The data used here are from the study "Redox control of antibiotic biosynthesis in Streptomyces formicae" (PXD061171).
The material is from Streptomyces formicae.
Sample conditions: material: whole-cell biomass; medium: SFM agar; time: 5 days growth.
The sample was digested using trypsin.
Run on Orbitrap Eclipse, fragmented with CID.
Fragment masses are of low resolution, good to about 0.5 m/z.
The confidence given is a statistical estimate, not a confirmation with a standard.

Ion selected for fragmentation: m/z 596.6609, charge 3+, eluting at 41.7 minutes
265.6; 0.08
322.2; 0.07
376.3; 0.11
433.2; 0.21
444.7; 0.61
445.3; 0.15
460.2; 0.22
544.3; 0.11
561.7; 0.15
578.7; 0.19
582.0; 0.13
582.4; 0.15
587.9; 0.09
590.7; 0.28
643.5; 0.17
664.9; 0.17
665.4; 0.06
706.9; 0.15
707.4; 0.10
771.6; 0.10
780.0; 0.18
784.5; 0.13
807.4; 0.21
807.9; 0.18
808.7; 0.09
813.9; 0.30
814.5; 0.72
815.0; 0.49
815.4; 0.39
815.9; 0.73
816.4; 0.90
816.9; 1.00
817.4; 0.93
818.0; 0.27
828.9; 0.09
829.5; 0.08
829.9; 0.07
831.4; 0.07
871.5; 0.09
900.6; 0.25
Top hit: [TMTpro]-AGPLQESGGARPTSR
Assignment confidence: very strong, 99%
Competing matches: none close
Molecular formula: C68[13C]7H127N23[15N]2O25; Backbone bonds with an ion: 7 of 14; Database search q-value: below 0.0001; Order not fixed by the main ion series: P3-L4, S7-R11, P12-S14
Matched peaks:
265.6; 0.08 = ?
322.2; 0.07 = b4++
376.3; 0.11 = b1
433.2; 0.21 = b2
444.7; 0.61 = y9++
445.3; 0.15 = ?
460.2; 0.22 = y4
544.3; 0.11 = ?
561.7; 0.15 = ?
578.7; 0.19 = ?
582.0; 0.13 = ?
582.4; 0.15 = ?
587.9; 0.09 = ?
590.7; 0.28 = p-H2O+++
643.5; 0.17 = b4
664.9; 0.17 = b11++
665.4; 0.06 = ?
706.9; 0.15 = y14++
707.4; 0.10 = ?
771.6; 0.10 = b5
780.0; 0.18 = ?
784.5; 0.13 = ?
807.4; 0.21 = b14++
807.9; 0.18 = ?
808.7; 0.09 = ?
813.9; 0.30 = ?
814.5; 0.72 = ?
815.0; 0.49 = ?
815.4; 0.39 = ?
815.9; 0.73 = ?
816.4; 0.90 = ?
816.9; 1.00 = ?
817.4; 0.93 = ?
818.0; 0.27 = ?
828.9; 0.09 = ?
829.5; 0.08 = ?
829.9; 0.07 = ?
831.4; 0.07 = ?
871.5; 0.09 = ?
900.6; 0.25 = b6